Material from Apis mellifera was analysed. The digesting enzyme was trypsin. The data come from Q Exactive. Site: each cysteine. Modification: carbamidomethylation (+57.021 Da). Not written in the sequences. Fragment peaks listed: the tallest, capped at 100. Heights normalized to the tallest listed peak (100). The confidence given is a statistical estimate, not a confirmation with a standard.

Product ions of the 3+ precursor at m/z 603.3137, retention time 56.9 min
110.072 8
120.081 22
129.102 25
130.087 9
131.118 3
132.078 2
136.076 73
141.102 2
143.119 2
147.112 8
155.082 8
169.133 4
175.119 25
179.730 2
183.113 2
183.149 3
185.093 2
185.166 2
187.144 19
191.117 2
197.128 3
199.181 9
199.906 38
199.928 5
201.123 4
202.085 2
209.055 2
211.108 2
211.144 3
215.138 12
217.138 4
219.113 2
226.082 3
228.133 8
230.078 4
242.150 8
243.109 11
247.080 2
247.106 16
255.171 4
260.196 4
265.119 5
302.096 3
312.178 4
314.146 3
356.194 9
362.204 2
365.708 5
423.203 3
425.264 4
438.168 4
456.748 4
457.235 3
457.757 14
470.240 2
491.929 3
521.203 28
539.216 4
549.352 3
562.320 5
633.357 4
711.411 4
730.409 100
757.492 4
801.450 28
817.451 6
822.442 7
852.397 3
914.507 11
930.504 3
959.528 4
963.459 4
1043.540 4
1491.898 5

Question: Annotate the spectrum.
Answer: 110.072 (imm H), 136.076 (imm Y), 175.119 (y(1)+), 187.144 (TL-CO internal), 197.128 (TL-H2O internal), 215.138 (TL internal), 228.133 (LN internal), 243.109 (NQ internal), 247.106 (a(2)+), 265.119 (YT internal), 312.178 (y(2)+), 314.146 (NQA internal), 356.194 (LNQ internal), 365.708 (y(6)++), 425.264 (y(3)+), 438.168 (b(3)+), 456.748 (y(8)-NH3++), 521.203 (b(4)-H2O+), 539.216 (b(4)+), 562.320 (y(4)+), 633.357 (y(5)+), 730.409 (y(6)+), 801.450 (y(7)+), 1043.540 (y(9)+)

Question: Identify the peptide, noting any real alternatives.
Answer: [-17.0265]-QYYTLLNQAPAHLHR (confident, 99%)

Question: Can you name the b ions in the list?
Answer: b3 and b4.